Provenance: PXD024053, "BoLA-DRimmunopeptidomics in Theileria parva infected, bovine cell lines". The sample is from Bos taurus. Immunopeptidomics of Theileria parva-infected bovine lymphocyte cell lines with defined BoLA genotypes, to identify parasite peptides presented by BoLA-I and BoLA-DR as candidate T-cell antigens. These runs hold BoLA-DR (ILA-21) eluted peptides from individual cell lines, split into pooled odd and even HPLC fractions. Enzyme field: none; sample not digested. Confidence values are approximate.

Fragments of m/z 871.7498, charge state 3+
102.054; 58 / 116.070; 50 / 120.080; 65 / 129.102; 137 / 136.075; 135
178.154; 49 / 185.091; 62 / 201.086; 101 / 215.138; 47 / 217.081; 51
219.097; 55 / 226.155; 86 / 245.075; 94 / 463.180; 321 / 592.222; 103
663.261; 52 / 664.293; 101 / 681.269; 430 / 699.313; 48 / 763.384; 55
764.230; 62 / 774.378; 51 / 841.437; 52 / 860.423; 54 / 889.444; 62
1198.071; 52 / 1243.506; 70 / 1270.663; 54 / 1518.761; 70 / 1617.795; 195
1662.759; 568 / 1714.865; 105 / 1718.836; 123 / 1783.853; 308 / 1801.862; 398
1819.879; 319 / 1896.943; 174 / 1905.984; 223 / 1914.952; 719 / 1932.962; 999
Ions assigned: 219.097: y2 +EA, 681.269: y6, 664.293: b6, 889.444: b8 +PK, 1617.795: b15, 1718.836: b16 +T, 1819.879: b17 +T, 1932.962: b18 +L, 1198.071: b22^2+, 201.086: y2-H2O, 663.261: y6-H2O, 1801.862: b17-H2O, 1914.952: b18-H2O, 185.091: PS internal, 215.138: TL internal, 217.081: ES internal, 226.155: PK internal, 245.075: DE internal, 463.180: PSYD internal, 592.222: PSYDE internal, 102.054: immonium E, 120.080: immonium F, 136.075: immonium Y
Proposed sequence: KDESGFPKPPSYNVATTLPSYDEA
Certainty: fairly high, 90%
Could also be: n/a
Chemical formula: C117H173N27O41
Mass error: -0.3 ppm
Explained intensity: 68%
Bonds covered: 7 of 23
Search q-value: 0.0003
Order not fixed by the main ion series: K1-F6, P7-K8, P9-A15, P19-D22, E23-A24